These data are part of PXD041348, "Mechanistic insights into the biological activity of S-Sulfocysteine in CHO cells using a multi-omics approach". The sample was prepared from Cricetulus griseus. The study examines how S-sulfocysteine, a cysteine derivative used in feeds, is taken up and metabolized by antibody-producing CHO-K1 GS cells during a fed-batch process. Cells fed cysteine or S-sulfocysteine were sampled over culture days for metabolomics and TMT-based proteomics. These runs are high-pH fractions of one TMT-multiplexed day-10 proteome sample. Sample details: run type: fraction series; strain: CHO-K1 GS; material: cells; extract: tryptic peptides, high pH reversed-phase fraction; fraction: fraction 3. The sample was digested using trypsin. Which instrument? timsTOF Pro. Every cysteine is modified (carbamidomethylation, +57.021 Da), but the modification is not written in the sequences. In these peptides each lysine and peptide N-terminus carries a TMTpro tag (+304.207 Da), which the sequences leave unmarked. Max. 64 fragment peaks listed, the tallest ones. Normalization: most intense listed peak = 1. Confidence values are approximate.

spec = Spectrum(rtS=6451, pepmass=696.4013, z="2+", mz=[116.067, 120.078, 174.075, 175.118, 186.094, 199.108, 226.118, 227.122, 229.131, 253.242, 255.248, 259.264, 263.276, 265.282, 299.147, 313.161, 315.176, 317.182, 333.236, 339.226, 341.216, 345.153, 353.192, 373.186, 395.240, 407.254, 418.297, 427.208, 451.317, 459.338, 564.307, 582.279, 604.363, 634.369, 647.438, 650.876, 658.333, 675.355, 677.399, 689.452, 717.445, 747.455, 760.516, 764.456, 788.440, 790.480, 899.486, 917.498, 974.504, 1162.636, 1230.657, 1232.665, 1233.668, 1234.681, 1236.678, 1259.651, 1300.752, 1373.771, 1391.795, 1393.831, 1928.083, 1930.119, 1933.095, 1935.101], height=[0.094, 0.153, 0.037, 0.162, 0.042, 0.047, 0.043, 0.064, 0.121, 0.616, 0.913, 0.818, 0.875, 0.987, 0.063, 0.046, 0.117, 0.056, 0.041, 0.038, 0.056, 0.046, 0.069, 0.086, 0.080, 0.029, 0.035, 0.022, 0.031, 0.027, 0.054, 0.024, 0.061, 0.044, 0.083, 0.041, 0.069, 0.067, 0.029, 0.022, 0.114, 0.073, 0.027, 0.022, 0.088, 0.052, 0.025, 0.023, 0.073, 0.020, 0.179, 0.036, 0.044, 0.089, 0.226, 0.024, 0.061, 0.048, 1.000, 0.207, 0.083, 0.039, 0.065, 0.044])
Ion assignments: immonium F (120.078), y1+ (175.118), y2-NH3+ (229.131), b1+ (418.297), b3+ (604.363), y6-NH3+ (658.333), y6+ (675.355), a4+ (689.452), b4+ (717.445), y7+ (788.440), y9+ (974.504), p+ (1391.795)
Putative peptide: LGELPQGFAR (75%) or anything else (25%)
Precursor neutral mass: 1390.788 Da